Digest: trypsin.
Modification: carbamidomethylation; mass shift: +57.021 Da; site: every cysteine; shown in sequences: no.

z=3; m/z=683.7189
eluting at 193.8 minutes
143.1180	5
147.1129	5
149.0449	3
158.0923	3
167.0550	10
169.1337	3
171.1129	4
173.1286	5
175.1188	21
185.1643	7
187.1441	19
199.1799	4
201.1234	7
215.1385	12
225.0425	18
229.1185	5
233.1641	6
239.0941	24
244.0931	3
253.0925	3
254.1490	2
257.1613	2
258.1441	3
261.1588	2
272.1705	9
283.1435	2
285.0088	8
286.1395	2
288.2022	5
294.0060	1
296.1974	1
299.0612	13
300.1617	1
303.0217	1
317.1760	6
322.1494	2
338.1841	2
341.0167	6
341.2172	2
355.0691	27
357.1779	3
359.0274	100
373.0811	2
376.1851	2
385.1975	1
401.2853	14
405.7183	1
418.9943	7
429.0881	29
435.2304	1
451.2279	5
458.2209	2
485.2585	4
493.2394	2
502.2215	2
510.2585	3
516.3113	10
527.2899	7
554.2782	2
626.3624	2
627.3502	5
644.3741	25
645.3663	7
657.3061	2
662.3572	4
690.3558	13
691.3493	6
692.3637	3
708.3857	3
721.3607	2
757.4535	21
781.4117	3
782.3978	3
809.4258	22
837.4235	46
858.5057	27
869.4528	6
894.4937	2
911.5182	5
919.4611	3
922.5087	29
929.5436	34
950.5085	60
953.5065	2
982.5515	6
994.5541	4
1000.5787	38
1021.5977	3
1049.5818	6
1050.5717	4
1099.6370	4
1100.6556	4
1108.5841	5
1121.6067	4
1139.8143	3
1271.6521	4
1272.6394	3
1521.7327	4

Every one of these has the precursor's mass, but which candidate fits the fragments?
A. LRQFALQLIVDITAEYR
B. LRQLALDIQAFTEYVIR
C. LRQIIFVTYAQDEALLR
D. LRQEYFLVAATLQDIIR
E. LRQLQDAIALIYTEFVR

LRQEYFLVAATLQDIIR, labeled D.

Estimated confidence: firm
Fragment assignments: y1 +R = 175.12, y2 +I = 288.20, y3 +I = 401.29, y4 +D = 516.31, y5 +Q = 644.37, y6 +L = 757.45, y7 +T = 858.51, y8 +A = 929.54, y9 +A = 1000.58, y10 +V = 1099.64, b4 = 527.29, b5 +Y = 690.36, b6 +F = 837.42, b7 +L = 950.51, b8 +V = 1049.58, y1-NH3 = 158.09, y5-H2O = 626.36, y5-NH3 = 627.35, y8-H2O = 911.52, y9-H2O = 982.55, b4-NH3 = 510.26, a5 = 662.36, a6 = 809.43, a7 = 922.51, internal LQD = 357.18, internal TLQD = 458.22
Probable second peptide in the scan: TLVYLWYDVICIHVPR (3+), giving b2 = 215.14, y2 = 272.17, y6 = 781.41, y7 = 894.49, y9 = 1108.58, y10 = 1271.65